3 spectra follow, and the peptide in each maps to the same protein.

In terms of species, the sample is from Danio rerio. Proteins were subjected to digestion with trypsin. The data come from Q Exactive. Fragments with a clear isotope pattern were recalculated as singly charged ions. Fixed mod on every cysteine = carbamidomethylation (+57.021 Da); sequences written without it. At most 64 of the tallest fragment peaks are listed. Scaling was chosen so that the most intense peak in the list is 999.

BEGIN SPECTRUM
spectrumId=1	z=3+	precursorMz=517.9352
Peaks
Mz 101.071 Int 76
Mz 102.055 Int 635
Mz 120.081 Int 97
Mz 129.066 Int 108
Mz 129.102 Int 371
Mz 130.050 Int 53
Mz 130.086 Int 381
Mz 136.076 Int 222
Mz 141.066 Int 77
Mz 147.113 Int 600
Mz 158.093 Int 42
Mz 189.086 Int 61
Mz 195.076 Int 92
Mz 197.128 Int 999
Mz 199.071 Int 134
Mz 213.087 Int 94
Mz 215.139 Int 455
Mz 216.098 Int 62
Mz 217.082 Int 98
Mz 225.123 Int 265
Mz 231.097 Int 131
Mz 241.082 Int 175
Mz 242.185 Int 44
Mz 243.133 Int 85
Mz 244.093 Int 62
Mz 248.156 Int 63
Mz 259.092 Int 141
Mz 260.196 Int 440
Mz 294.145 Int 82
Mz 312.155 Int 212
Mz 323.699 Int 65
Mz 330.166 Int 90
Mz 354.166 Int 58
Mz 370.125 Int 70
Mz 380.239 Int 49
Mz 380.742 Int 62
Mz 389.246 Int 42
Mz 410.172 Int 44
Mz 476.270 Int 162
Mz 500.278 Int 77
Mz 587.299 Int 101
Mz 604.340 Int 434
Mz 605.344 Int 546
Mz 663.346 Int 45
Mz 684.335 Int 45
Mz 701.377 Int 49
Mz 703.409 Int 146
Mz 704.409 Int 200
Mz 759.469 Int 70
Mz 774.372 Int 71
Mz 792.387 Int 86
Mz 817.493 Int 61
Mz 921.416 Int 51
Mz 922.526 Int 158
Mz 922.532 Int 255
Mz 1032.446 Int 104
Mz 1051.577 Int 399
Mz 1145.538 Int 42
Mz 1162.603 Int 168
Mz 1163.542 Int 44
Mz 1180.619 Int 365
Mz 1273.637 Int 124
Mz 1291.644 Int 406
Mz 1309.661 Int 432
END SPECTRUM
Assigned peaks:
mz,ion
147.113,y1 +K
260.196,y2 +L
323.699,y5++ +RTE
759.469,y6 +L
380.239,y6++
922.532,y7 +Y
1051.577,y8 +E
1180.619,y9 +E
1309.661,y10 +E
243.133,b2 +EL
129.102,y1-H2O
130.086,y1-NH3
242.185,y2-H2O
1162.603,y9-H2O
1291.644,y10-H2O
225.123,b2-H2O
354.166,b3-H2O
1145.538,b9-H2O
102.055,a1
215.139,a2
213.087,int(TE-H2O)
231.097,int(TE)
241.082,int(EE-H2O)
259.092,int(EE)
500.278,int(LRTE)
136.076,imm(Y)
Peptide: ELEEEYLRTELK
Conf.: very strong

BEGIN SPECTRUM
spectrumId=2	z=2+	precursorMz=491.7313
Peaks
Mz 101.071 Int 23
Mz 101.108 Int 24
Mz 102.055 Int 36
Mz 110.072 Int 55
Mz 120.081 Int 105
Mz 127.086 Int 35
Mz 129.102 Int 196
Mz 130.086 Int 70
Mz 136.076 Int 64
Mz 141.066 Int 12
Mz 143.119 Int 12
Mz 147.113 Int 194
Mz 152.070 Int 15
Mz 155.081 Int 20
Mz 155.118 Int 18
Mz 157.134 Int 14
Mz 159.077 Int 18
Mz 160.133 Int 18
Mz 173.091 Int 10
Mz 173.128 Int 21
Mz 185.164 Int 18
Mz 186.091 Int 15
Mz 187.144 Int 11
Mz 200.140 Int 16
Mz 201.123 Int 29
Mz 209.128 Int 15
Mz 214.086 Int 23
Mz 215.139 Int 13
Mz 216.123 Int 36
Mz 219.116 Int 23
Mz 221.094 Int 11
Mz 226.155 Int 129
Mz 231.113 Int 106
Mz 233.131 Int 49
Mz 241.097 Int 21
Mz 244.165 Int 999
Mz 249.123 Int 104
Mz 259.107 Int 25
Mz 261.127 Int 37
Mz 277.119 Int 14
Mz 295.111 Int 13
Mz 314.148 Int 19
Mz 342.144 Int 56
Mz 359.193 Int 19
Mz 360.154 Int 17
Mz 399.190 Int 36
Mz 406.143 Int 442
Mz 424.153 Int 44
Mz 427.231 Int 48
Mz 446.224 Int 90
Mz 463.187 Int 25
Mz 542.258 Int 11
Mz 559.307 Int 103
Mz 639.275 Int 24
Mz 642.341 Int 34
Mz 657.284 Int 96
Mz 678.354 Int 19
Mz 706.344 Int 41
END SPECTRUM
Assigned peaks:
mz,ion
147.113,y1 +K
244.165,y2 +P
359.193,y3 +D
446.224,y4 +S
559.307,y5 +I
706.344,y6 +M[Oxidation]
277.119,b2 +EF
424.153,b3 +M[Oxidation]
129.102,y1-H2O
130.086,y1-NH3
226.155,y2-H2O
642.341,y6-CH4SO
259.107,b2-H2O
360.154,b3-CH4SO
406.143,b3-H2O
102.055,a1
249.123,a2
173.128,int(IS-CO)
201.123,int(IS)
233.131,int(M[Oxidation]I-CO)
261.127,int(M[Oxidation]I)
295.111,int(FM[Oxidation])
463.187,int(M[Oxidation]ISD)
101.108,imm(K)
120.081,imm(F)
Peptide: EFM[Oxidation]ISDPK
Conf.: very strong

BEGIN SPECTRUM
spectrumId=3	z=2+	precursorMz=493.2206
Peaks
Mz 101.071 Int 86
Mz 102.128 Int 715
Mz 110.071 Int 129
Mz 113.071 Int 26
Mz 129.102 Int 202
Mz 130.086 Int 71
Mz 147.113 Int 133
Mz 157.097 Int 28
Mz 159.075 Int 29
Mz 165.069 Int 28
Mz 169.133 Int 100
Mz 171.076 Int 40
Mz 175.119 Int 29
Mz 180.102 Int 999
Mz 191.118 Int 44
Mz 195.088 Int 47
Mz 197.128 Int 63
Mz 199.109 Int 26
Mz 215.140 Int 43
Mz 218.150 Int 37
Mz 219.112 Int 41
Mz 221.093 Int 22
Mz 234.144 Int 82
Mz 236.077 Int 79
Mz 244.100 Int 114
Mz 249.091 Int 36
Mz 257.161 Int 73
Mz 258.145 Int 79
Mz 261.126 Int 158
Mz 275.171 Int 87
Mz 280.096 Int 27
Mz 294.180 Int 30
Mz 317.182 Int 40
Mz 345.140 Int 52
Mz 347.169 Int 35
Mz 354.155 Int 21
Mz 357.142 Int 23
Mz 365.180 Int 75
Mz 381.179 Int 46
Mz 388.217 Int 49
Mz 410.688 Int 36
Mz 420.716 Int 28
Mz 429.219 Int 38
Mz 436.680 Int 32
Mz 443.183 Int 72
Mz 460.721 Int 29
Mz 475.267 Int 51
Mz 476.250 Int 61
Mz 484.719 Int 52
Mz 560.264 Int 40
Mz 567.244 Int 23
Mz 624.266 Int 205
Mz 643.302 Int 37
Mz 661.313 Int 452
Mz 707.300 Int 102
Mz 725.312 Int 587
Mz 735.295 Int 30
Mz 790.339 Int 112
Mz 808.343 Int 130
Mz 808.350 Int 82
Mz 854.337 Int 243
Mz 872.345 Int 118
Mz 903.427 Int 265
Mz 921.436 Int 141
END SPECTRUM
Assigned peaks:
mz,ion
147.113,y1 +K
234.144,y2 +S
381.179,y3 +M[Oxidation]
567.244,y5 +DA
624.266,y6 +G
725.312,y7 +T
872.345,y8 +M[Oxidation]
436.680,y8++
261.126,b2 +IM[Oxidation]
129.102,y1-H2O
130.086,y1-NH3
317.182,y3-CH4SO
388.217,y4-CH4SO
560.264,y6-CH4SO
661.313,y7-CH4SO
707.300,y7-H2O
354.155,y7-H2O++
808.350,y8-CH4SO
854.337,y8-H2O
197.128,b2-CH4SO
345.140,int(TGDA)
Peptide: IM[Oxidation]TGDAM[Oxidation]SK
Conf.: very strong

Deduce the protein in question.
Coactosin-like protein (cotl1, Q6PFT7).

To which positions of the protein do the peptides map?
IMTGDAMSK (64-72), EFMISDPK (111-118), ELEEEYLRTELK (119-130).

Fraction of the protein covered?
Sequence coverage: 29/142 residues, 20%.